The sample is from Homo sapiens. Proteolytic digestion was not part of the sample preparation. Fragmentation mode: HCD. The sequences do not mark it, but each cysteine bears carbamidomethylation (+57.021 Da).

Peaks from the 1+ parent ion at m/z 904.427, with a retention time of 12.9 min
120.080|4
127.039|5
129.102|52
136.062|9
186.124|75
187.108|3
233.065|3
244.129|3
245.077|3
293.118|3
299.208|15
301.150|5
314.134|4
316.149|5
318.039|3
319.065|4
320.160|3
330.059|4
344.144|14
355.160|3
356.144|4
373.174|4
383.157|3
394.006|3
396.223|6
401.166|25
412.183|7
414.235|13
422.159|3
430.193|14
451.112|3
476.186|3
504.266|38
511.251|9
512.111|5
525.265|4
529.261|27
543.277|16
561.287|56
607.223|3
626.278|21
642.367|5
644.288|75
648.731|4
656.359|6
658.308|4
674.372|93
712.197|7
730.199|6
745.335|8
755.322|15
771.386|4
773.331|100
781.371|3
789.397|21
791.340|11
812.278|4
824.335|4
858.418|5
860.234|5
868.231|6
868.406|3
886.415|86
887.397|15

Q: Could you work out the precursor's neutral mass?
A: 903.420 Da, the result of (m/z minus 1.00728) times 1.

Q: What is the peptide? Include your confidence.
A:
1. DDLGKDEL (firm, 99%)

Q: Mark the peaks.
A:
186.12,internal GK
244.13,internal KD
245.08,internal DE
299.21,internal LGK
301.15,internal GKD
316.15,a3
344.14,b3
373.17,a4
383.16,b4-H2O
401.17,b4
414.24,internal DLGK
430.19,internal GKDE
504.27,y4
511.25,b5-H2O
529.26,b5
543.28,y5-H2O
561.29,y5
626.28,b6-H2O
644.29,b6
656.36,y6-H2O
674.37,y6
745.34,a7
755.32,b7-H2O
771.39,y7-H2O
773.33,b7
789.40,y7
886.42,p-H2O
887.40,p-NH3

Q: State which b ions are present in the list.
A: b3, b4, b5, b6 and b7.

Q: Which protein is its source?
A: Protein disulfide-isomerase A6 (PDIA6, Q15084), residues 433 to 440.